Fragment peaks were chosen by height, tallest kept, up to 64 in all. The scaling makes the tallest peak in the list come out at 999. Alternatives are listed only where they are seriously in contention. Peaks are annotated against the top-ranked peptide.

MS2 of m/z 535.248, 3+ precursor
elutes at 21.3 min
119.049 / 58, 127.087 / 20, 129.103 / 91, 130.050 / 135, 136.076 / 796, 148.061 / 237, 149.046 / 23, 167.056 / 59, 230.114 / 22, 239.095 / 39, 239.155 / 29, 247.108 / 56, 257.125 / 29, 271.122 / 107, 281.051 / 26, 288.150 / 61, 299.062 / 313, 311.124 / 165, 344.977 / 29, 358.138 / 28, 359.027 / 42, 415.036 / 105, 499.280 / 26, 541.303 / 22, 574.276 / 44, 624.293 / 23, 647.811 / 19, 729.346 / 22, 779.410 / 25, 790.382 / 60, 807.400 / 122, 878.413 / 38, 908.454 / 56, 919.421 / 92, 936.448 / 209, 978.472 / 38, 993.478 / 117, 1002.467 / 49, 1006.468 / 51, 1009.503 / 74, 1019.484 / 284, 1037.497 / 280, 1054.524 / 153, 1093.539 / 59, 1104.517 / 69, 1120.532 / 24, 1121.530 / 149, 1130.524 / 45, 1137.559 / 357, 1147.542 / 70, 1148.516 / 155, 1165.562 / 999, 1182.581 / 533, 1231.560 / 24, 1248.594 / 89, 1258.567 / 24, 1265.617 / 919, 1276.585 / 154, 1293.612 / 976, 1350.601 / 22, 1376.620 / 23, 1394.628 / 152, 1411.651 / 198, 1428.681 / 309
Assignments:
* 148.061 = y1 +E
* 311.124 = y2 +Y
* 288.150 = b2 +MR
* 541.303 = b4 +PR
* 807.400 = b6 +EH
* 936.448 = b7 +E
* 1037.497 = b8 +T
* 1165.562 = b9 +Q
* 1293.612 = b10 +Q
* 130.050 = y1-H2O
* 271.122 = b2-NH3
* 790.382 = b6-NH3
* 919.421 = b7-NH3
* 1019.484 = b8-H2O
* 1147.542 = b9-H2O
* 574.276 = b9-H2O^2+
* 1276.585 = b10-NH3
* 779.410 = a6
* 908.454 = a7
* 1009.503 = a8
* 1137.559 = a9
* 1265.617 = a10
* 230.114 = TQ internal
* 257.125 = QQ internal
* 136.076 = Y immonium
ID: MRPREHETQQYE
Conf.: high
Molecular formula: C66H102N22O23S; Calculated monoisotopic mass: 1602.7209 Da; Share of listed intensity explained: 65%; Taxon: Homo sapiens; Neutral mass: 1602.722 Da; Order not fixed by the main ion series: M1-R2, P3-R4, E5-H6

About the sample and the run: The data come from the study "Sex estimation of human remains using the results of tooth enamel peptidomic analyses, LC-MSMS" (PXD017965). The material is from Homo sapiens. Experimental condition: material: tooth enamel (archaeological remains). No protease step here; the peptides were measured undigested. Instrument: Q Exactive.